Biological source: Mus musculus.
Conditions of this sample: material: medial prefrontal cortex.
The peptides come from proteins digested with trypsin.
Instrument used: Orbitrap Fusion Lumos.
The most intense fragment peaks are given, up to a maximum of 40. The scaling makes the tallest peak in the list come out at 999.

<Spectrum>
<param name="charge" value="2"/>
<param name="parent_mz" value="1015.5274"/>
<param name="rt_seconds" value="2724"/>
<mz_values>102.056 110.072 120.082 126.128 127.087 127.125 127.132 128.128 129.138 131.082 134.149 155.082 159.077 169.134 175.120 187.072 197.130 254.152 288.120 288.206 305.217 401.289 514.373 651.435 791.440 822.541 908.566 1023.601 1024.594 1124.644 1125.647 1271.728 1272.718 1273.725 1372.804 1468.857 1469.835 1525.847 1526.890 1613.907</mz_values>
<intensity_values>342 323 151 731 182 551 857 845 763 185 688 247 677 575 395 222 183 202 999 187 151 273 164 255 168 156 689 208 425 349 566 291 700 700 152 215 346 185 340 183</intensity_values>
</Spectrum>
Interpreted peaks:
175.120  y1
288.206  y2
401.289  y3
514.373  y4
651.435  y5
908.566  y8
1023.601  y9
1124.644  y10
1271.728  y11
159.077  b2
288.120  b3
131.082  a2
254.152  int. GPV
102.056  Imm-E
110.072  Imm-H
120.082  Imm-F
Candidates:
- TGEMSGPVFTDSGIHIILR, 0.99
Mods: none
Molecular formula: C89H144N24O28S
Theoretical neutral mass: 2029.0303 Da
Explained intensity: 36%
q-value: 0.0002
Protein: Peptidyl-prolyl cis-trans isomerase NIMA-interacting 1 (Pin1, Q9QUR7)